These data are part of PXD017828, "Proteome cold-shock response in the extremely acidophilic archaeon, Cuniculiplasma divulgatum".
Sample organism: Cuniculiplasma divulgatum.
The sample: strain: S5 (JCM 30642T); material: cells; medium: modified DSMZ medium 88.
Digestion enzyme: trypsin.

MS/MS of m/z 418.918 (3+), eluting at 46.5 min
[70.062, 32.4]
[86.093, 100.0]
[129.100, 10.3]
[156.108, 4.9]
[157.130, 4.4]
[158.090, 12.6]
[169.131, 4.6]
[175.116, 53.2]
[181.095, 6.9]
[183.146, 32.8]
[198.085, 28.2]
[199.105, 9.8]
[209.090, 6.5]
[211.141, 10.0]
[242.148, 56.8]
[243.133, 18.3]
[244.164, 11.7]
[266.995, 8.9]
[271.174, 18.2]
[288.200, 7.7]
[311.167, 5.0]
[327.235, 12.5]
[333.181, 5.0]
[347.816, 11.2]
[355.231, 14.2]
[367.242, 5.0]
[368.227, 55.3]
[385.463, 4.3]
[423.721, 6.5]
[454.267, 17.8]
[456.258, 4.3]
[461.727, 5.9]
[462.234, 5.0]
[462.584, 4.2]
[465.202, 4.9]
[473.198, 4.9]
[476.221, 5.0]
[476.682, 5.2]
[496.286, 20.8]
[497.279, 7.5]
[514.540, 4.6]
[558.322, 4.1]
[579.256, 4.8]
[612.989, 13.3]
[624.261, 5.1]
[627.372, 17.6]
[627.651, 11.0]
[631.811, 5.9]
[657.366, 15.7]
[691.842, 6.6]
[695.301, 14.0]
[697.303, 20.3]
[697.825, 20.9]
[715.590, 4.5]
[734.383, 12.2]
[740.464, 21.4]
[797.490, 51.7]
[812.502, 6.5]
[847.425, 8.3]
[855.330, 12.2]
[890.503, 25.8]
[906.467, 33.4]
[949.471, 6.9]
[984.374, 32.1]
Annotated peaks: 199.11 b4-NH3++, 244.16 y2+, 558.32 y5+
Assignment: KAVDLGLTVNPK (0.60)
Precursor neutral mass: 1253.732 Da